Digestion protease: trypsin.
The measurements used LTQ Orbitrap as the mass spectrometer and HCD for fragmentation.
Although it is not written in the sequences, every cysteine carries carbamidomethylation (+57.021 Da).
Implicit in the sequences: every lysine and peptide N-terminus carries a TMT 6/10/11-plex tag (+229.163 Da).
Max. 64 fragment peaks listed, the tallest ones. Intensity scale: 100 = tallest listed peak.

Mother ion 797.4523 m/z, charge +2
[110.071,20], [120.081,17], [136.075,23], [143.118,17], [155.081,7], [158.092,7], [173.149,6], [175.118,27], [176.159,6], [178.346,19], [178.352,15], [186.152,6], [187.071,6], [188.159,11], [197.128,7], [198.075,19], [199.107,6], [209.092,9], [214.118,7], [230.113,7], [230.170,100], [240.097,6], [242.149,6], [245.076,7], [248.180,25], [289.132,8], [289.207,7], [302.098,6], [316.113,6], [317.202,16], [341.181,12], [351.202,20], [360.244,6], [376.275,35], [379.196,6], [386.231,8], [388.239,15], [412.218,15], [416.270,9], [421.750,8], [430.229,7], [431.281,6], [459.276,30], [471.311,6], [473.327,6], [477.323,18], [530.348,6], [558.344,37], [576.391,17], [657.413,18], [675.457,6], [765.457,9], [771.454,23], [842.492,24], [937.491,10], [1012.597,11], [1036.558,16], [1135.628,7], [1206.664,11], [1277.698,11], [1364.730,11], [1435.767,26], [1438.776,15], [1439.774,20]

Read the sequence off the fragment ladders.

Neutral mass 1592.890 Da (precursor m/z 797.4523, 2+).

Starting from water plus a proton (19.018), the y series reads from the C-terminus:
y1 175.118: +156.100 = R
y(n) 937.491: +762.373 = a gap, left open
y(n) 1036.558: +99.067 = V
y(n) 1135.628: +99.070 = V
y(n) 1206.664: +71.036 = A
y(n) 1277.698: +71.034 = A
Last y -> MH+ (whole peptide): 316.20 = S with the terminal +229.16

b series, read from the N-terminus, beginning at a proton (1.007):
b1 317.202: +316.195 = S with the terminal +229.16
b2 388.239: +71.037 = A
b3 459.276: +71.037 = A
b4 558.344: +99.068 = V
b5 657.413: +99.069 = V
b6 771.454: +114.041 = N
b7 842.492: +71.038 = A
b9 1012.597: +170.105 = a mass that would fit A + V, or G + L/I

The complement of y 175.118 lies 407.19 from b 1012.597: a gap, left open

The steps fix SAAVVNA[170.105 Da][407.19 Da]R, where a mass stands for residues that they leave open.

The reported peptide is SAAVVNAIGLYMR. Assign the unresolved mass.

The gap of 170.105 is IG, calculated 170.106.
The gap of 407.19 is LYM, calculated 407.188.
Peptide mass: 1592.891 Da (calculated).

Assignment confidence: secure, 99%
Assigned peaks:
m/z 175.118: y1
m/z 937.491: y8
m/z 1036.558: y9
m/z 1135.628: y10
m/z 1206.664: y11
m/z 1277.698: y12
m/z 317.202: b1
m/z 388.239: b2
m/z 459.276: b3
m/z 558.344: b4
m/z 657.413: b5
m/z 771.454: b6
m/z 842.492: b7
m/z 1012.597: b9
m/z 158.092: y1-NH3
m/z 289.132: y2-NH3
m/z 289.207: a1
m/z 360.244: a2
m/z 431.281: a3
m/z 530.348: a4
m/z 242.149: internal AAV
m/z 136.075: Imm-Y
m/z 230.170: intact tag